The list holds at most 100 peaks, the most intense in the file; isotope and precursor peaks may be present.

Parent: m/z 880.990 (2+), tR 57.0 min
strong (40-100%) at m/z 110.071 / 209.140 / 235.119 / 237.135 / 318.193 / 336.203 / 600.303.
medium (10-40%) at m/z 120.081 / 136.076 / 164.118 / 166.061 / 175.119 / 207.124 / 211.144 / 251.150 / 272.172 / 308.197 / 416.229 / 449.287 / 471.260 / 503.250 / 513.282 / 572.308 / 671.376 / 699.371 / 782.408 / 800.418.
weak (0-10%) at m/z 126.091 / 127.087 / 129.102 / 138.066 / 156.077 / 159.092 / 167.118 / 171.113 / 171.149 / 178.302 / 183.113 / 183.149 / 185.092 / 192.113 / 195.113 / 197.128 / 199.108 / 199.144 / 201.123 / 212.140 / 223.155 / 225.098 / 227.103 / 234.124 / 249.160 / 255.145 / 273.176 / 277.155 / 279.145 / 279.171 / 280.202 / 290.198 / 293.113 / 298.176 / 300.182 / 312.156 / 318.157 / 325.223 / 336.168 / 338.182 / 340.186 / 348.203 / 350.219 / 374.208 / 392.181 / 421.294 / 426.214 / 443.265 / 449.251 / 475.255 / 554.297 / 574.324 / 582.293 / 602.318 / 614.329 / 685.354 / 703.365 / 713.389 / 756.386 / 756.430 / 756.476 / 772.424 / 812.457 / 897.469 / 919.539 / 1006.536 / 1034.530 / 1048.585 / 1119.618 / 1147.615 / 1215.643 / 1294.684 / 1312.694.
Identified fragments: y2 at 279.171 | y3 at 416.229 | y4 at 513.282 | y5 at 614.329 | y10 at 1215.643 | y11 at 1312.694 | y14++ at 812.457 | b2 at 237.135 | b3 at 336.203 | b4 at 449.287 | b7 at 756.476 | b8 at 919.539 | b9 at 1048.585 | b10++ at 574.324 | y11-H2O at 1294.684 | b3-H2O at 318.193 | a2 at 209.140 | a4 at 421.294 | internal PP-CO at 167.118 | internal TP-CO at 171.113 | internal VV-CO at 171.149 | internal VT-H2O at 183.113 | internal LP-CO at 183.149 | internal PP at 195.113 | internal TP at 199.108 | internal VV at 199.144 | internal VT at 201.123 | internal PH-CO at 207.124 | internal LP at 211.144 | internal HL-CO at 223.155 | internal PH at 235.119 | internal LY-CO at 249.160 | internal HL at 251.150 | internal LY at 277.155 | internal YE at 293.113 | internal VTP at 298.176 | internal LPP at 308.197 | internal TPH-H2O at 318.157 | internal TPH at 336.168 | internal PHL at 348.203 | internal PLY at 374.208 | internal YEV at 392.181 | internal TPHL at 449.251 | internal PPLY at 471.260 | internal PLYE at 503.250 | internal PPLYE at 600.303 | internal PLYEV at 602.318 | internal PPLYEV at 699.371 | internal PLYEVT at 703.365 | H immonium at 110.071 | F immonium at 120.081 | Y immonium at 136.076
Proposed sequence: HVVLPPLYEVTPHLF
Reliability: secure, 99%
Other possibilities: none in contention
PTMs: none
Calculated monoisotopic mass: 1759.9661 Da
Intensity explained: 73%
Neutral mass: 1759.965 Da
Residues the ladder does not order: P6-L7, L14-F15

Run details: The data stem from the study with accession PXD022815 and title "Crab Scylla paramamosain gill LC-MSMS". Sample organism: Scylla paramamosain. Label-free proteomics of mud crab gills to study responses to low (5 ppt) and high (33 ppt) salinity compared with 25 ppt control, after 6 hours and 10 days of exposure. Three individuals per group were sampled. The peptides come from proteins digested with trypsin. Fragment spectra were generated by HCD and measured on Orbitrap Fusion Lumos.